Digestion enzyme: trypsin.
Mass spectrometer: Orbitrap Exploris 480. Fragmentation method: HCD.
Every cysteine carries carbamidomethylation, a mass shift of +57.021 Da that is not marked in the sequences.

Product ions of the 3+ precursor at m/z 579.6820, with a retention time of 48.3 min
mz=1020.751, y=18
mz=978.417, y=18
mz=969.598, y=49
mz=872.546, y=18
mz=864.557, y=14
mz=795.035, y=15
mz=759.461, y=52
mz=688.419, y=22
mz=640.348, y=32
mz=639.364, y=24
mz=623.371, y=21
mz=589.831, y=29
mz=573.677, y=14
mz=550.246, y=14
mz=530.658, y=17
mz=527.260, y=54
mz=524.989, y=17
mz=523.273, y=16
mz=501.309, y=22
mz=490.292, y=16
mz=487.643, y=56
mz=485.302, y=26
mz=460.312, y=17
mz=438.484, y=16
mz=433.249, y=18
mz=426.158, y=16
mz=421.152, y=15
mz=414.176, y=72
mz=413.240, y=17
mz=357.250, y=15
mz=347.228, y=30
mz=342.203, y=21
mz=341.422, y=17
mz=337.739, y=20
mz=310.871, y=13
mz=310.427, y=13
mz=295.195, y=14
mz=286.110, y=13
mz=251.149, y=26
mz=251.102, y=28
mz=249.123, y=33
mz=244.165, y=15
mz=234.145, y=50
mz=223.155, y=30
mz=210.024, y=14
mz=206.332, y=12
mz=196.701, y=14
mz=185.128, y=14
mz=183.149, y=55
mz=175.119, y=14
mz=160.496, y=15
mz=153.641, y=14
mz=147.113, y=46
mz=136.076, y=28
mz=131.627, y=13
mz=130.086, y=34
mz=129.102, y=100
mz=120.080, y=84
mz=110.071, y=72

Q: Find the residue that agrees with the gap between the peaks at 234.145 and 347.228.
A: The interval measures 113.083 and matches leucine or isoleucine (L/I), residue mass 113.084.

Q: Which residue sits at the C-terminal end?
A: K = lysine.

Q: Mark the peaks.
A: 147.113 is y1 | 234.145 is y2 | 347.228 is y3 | 460.312 is y4 | 688.419 is y6 | 759.461 is y7 | 872.546 is y8 | 969.598 is y9 | 485.302 is y9(2+) | 487.643 is y13(3+) | 530.658 is y14(3+) | 414.176 is b3 | 527.260 is b4 | 640.348 is b5 | 433.249 is b7(2+) | 589.831 is b10(2+) | 639.364 is b11(2+) | 129.102 is y1-18 | 130.086 is y1-17 | 249.123 is a2 | 573.677 is precursor-18(3+) | 185.128 is internal IA | 223.155 is internal HI-28 | 251.149 is internal HI | 342.203 is internal EVI | 413.240 is internal IAEV | 623.371 is internal PIAEVI | 110.071 is imm H | 120.080 is imm F

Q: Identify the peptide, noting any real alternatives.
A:
1. FEHILKPIAEVIISK (prob. 99%)